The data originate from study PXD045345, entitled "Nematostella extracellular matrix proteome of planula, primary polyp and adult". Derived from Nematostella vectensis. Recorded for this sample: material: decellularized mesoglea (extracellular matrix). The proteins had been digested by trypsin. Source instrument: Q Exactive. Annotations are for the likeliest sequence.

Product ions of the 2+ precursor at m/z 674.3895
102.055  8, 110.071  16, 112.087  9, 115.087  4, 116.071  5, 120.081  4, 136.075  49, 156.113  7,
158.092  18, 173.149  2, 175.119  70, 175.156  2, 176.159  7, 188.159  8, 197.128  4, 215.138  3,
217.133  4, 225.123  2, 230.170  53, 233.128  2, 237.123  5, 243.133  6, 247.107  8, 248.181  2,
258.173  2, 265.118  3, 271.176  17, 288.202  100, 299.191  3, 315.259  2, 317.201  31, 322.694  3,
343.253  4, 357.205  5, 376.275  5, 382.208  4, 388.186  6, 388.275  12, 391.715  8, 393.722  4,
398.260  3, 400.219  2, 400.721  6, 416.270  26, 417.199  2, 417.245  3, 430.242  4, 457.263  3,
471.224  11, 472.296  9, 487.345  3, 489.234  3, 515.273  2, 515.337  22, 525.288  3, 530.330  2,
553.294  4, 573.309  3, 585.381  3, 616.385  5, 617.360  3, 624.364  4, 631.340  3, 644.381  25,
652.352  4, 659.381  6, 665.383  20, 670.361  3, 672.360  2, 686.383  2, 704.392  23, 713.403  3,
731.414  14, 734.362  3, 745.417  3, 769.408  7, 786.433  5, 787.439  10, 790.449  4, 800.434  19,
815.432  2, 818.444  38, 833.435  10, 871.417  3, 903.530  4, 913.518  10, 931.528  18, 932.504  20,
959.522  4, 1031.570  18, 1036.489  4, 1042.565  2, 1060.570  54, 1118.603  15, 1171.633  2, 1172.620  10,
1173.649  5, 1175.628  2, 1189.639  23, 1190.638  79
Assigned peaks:
288.20  y2
175.12  y1
1060.57  b8
230.17  tag ion
818.44  b6
317.20  b1
416.27  b2
644.38  b4
704.39  y6
515.34  b3
665.38  precursor-H2O^2
932.50  y8
800.43  b6-H2O
931.53  b7
158.09  y1-NH3
1031.57  y9
271.18  y2-NH3
731.41  b5
388.28  a2
833.44  y7
913.52  b7-H2O
112.09  imm R-NH3
102.06  imm E
243.13  int. LE
1173.65  b9
616.39  a4
903.53  a7
790.45  a6
398.26  b2-H2O
713.40  b5-H2O
617.36  y5
215.14  int. LE-CO
487.35  a3
417.25  y3
530.33  y4
1042.57  b8-H2O
225.12  int. LE-H2O
686.38  y6-H2O
417.20  int. ESSL
400.22  y3-NH3
Candidate: (+229.16)-SVVESSLEIR
P(correct): 0.99
Lower-ranked matches: n/a
Modifications: a TMT 6/10/11-plex tag on the N-terminus
Chemical formula: C55[13C]4H103N14[15N]O20
Calculated mass: 1346.7608 Da
Precursor mass error: +2.7 ppm
Bond coverage: 9 of 9
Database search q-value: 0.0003
Precursor neutral mass: 1346.764 Da